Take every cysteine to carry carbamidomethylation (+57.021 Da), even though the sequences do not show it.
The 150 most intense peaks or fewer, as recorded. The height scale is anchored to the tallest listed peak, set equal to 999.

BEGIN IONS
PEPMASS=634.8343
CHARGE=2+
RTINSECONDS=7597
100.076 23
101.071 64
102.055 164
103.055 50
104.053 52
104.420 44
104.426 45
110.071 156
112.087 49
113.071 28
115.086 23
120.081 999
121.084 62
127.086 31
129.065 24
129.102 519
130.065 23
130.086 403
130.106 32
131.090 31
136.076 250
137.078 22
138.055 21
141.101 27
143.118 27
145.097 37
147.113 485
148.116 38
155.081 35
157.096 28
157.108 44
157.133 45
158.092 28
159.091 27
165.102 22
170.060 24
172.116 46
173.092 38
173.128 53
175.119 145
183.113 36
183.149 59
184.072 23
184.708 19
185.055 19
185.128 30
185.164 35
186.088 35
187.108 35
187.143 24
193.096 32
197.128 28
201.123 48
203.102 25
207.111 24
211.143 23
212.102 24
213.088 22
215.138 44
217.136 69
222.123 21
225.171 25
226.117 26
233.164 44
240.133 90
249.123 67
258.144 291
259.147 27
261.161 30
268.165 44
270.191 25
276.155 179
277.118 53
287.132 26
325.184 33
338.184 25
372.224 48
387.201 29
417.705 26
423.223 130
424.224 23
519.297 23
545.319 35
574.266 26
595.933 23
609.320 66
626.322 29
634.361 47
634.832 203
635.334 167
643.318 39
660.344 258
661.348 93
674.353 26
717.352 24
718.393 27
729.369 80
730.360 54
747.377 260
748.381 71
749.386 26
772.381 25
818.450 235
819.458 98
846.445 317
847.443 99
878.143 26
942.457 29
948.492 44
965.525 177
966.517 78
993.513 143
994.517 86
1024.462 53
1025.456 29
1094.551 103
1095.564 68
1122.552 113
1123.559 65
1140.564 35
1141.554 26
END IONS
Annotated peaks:
147.113 → y1 +K
276.155 → y2 +E
423.223 → y3 +F
609.320 → y5 +SV
942.457 → y8 +FAD
270.191 → b2 +RL
545.319 → b5 +GFA
660.344 → b6 +D
747.377 → b7 +S
846.445 → b8 +V
993.513 → b9 +F
1122.552 → b10 +E
129.102 → y1-18
130.086 → y1-17
258.144 → y2-18
1094.551 → y10-18
643.318 → b6-17
729.369 → b7-18
818.450 → a8
626.322 → prec-17(2+)
634.832 → prec(2+)
187.108 → int. SV
249.123 → int. FE-28
277.118 → int. FE
102.055 → Imm-E
112.087 → Imm-R-17
120.081 → Imm-F
121.084 → Imm-F+i
130.106 → y1-18+i
131.090 → y1-17+i
148.116 → y1+i
259.147 → y2-18+i
424.224 → y3+i
635.334 → prec(2+)+i
661.348 → b6+i
748.381 → b7+i
749.386 → b7+2i
819.458 → a8+i
847.443 → b8+i
994.517 → b9+i
1095.564 → y10-18+i
1123.559 → b10+i
Top hit: RLGFADSVFEK 99%
Share of listed intensity explained: 66% | Bonds covered: 8 of 10 | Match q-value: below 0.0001 | Taxon: Bordetella bronchiseptica | Measured neutral mass: 1267.654 Da | Order not fixed by the main ion series: R1-L2, F4-A5

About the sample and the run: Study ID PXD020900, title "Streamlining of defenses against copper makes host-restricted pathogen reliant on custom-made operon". Sample: Bordetella bronchiseptica. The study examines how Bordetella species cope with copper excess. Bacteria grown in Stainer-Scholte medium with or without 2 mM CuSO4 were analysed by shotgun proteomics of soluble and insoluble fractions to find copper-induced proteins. Sample details: material: cells; medium: Stainer-Scholte medium. Cleaved with trypsin. Instrument for these spectra: Q Exactive.